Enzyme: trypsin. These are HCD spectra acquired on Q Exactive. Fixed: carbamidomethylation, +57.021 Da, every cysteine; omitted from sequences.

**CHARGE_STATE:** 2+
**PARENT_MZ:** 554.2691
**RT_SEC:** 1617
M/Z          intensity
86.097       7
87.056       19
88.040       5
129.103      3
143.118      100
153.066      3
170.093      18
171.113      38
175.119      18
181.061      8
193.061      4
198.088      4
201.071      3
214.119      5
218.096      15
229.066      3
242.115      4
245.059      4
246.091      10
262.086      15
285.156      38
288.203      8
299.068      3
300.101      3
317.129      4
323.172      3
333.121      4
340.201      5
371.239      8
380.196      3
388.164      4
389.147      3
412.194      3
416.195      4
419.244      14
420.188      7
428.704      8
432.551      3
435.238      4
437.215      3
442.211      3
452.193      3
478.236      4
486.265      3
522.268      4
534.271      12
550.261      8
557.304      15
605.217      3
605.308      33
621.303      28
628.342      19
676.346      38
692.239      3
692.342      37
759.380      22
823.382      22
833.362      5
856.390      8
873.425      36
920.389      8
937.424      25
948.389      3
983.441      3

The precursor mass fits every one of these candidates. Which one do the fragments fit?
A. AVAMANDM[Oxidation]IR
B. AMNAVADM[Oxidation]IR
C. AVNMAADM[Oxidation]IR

AVNMAADM[Oxidation]IR, choice C. Matched b and y ions by option: 6 for A, 7 for B and 12 for C.

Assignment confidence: 85%
Next best: AVNM[Oxidation]AADMIR (confidence 15%)
Labelled peaks for the first candidate:
y1: 175.119
y2: 288.203
y3: 435.238
y4: 550.261
y5: 621.303
y6: 692.342
y7: 823.382
y7(2+): 412.194
y8: 937.424
b2: 171.113
b3: 285.156
b4: 416.195
y3-CH4SO: 371.239
y4-CH4SO: 486.265
y5-CH4SO: 557.304
y6-CH4SO: 628.342
y7-CH4SO: 759.380
y7-CH4SO(2+): 380.196
y8-CH4SO: 873.425
y8-NH3: 920.389
a2: 143.118
parent-CH4SO(2+): 522.268
int. VN: 214.119
int. NM-CO: 218.096
int. NM: 246.091
int. NMA: 317.129
int. NMAA: 388.164
int. MAAD: 389.147
immonium L/I: 86.097
immonium N: 87.056
immonium D: 88.040